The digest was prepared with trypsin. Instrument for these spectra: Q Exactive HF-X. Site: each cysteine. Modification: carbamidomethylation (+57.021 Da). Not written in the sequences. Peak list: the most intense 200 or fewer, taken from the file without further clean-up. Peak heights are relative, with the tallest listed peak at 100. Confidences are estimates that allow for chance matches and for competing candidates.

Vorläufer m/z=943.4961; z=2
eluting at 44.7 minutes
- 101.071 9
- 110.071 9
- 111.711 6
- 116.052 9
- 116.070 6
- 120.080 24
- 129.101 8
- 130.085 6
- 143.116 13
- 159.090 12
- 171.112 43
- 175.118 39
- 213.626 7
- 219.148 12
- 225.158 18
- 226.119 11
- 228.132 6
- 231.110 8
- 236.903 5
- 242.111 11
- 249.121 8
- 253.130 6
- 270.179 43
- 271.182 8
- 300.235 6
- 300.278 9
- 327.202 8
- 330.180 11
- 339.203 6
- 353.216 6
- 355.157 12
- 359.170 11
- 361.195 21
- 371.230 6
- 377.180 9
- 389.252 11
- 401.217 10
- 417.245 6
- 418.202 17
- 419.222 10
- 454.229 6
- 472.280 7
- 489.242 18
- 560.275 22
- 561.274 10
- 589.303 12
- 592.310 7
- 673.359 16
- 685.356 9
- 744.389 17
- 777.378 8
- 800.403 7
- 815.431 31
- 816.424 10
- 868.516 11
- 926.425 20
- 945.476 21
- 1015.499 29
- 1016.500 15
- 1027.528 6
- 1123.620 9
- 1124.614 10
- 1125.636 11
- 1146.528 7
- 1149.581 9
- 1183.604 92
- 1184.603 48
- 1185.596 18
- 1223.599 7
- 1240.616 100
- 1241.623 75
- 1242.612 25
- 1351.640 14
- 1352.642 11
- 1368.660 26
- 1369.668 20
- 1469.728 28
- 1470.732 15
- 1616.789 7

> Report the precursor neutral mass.
1884.978 Da, the result of (m/z minus 1.00728) times 2.

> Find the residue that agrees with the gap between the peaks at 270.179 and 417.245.
The peaks are 147.066 apart, matching phenylalanine (F) with residue mass 147.068.

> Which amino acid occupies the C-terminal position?
Arginine, symbol R.

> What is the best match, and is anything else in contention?
VAVFTQGPAAEAALAAGADR - confident, 99%

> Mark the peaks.
immonium Q at 101.071 | immonium F at 120.080 | a2 at 143.116 | b2 at 171.112 | y1 at 175.118 | int GPA at 226.119 | int FT-H2O at 231.110 | int FT at 249.121 | b3 at 270.179 | b3 iso1 at 271.182 | int AALA at 327.202 | int FTQ-H2O at 359.170 | int FTQ at 377.180 | a4 at 389.252 | b4 at 417.245 | y4 at 418.202 | y5 at 489.242 | y6 at 560.275 | y6 iso1 at 561.274 | y13 2+ at 592.310 | y7 at 673.359 | b7-H2O at 685.356 | y8 at 744.389 | y9 at 815.431 | y11 at 1015.499 | y11 iso1 at 1016.500 | y13 at 1183.604 | y13 iso1 at 1184.603 | y14-NH3 at 1223.599 | y14 at 1240.616 | y14 iso1 at 1241.623 | y15-NH3 at 1351.640 | y15-NH3 iso1 at 1352.642 | y15 at 1368.660 | y15 iso1 at 1369.668 | y16 at 1469.728 | y16 iso1 at 1470.732 | y17 at 1616.789